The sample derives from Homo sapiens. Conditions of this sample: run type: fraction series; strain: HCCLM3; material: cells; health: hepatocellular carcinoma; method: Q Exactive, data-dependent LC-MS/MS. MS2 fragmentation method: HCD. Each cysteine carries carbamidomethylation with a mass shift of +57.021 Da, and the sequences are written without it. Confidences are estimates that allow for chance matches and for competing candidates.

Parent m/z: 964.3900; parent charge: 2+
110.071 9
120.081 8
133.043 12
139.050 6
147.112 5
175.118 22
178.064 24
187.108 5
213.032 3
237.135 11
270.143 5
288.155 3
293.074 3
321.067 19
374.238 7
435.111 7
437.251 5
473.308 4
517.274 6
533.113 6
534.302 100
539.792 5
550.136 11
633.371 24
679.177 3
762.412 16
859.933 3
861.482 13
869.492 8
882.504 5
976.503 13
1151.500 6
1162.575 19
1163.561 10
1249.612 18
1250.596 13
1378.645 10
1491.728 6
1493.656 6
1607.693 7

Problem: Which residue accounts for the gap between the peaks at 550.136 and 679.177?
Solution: A difference of 129.041 is observed; it matches glutamate (E), residue mass 129.043.

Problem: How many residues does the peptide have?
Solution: A total of 16 residues.

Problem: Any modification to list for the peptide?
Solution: Modifications to report: none.

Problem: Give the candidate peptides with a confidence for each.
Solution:
1. CCNDESGEDVEVPYVR (0.99)

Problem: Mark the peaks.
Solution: 133.043 a1, 175.118 y1, 293.074 a2, 321.067 b2, 435.111 b3, 437.251 y3, 517.274 y4-NH3, 533.113 b4-NH3, 534.302 y4, 550.136 b4, 633.371 y5, 679.177 b5, 762.412 y6, 861.482 y7, 976.503 y8, 1162.575 y10, 1249.612 y11, 1378.645 y12, 1493.656 y13